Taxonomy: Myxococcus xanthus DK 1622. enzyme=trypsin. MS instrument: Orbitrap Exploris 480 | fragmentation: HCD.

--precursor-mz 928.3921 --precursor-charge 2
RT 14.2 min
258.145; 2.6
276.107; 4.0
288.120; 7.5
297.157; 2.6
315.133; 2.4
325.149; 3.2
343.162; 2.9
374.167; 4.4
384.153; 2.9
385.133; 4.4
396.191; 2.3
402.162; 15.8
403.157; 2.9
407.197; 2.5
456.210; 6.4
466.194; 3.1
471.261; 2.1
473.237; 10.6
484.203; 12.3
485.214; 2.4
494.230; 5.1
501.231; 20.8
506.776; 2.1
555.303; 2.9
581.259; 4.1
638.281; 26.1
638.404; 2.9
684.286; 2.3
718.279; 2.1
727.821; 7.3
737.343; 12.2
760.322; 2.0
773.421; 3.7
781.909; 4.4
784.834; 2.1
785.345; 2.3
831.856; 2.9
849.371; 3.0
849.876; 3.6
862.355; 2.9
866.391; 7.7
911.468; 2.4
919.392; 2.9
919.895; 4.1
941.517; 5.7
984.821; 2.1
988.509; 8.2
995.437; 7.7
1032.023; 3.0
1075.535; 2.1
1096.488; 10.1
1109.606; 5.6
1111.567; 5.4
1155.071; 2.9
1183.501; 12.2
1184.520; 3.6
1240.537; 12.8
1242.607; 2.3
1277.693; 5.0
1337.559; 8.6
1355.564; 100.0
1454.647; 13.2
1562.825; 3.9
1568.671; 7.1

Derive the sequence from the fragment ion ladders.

From precursor m/z 928.3921 and charge 2+, the neutral mass comes to 1854.770 Da.

With water plus a proton (19.018) as the starting point, the y ladder from the C-terminus reads:
y 407.197: +388.179 = a gap of unknown composition
y 494.230: +87.033 = S
y 581.259: +87.029 = S
y 638.281: +57.022 = G
y 737.343: +99.062 = V
y 866.391: +129.048 = E
y 995.437: +129.046 = E
y 1096.488: +101.051 = T
y 1183.501: +87.013 = S
y 1240.537: +57.036 = G
y 1355.564: +115.027 = possibly D
y 1454.647: +99.083 = V
y 1568.671: +114.024 = N
How far from the last y ion to MH+? 287.11 = a gap of unknown composition

b series | from N-terminus | start H+ (1.007):
b 288.120: +287.113 = a gap that may be T + W (this step gives no order)
b 402.162: +114.042 = N
b 501.231: +99.069 = V
b 760.322: +259.091 = a gap that may be C(+57.02) + V, or M + Q (this step gives no order)

Together the steps give [287.113 Da]NV[115.027 Da]GSTEEVGSS[388.179 Da], with each open stretch written as its mass.

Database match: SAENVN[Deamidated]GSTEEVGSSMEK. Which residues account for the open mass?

287.113: SAE, 287.112 by calculation
115.027: N[Deamidated], 115.027 by calculation
388.179: MEK, 388.178 by calculation
The peptide's calculated mass is 1854.779 Da.

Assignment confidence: very strong
Annotation:
1355.564  y13
638.281  y6
501.231  b5
402.162  b4
1454.647  y14
1240.537  y12
484.203  b5-NH3
1183.501  y11
737.343  y7
473.237  a5
1096.488  y10
1337.559  y13-H2O
866.391  y8
995.437  y9
288.120  b3
727.821  y14++
1568.671  y15
494.230  y4
385.133  b4-NH3
374.167  a4
581.259  y5
919.895  prec-NH3++
849.876  y16++ M+1
325.149  internal-ENV-H2O
849.371  y16++
343.162  internal-ENV
384.153  b4-H2O
919.392  prec-H2O++
258.145  y2-H2O
407.197  y3
315.133  internal-AEN
784.834  y15++
760.322  b8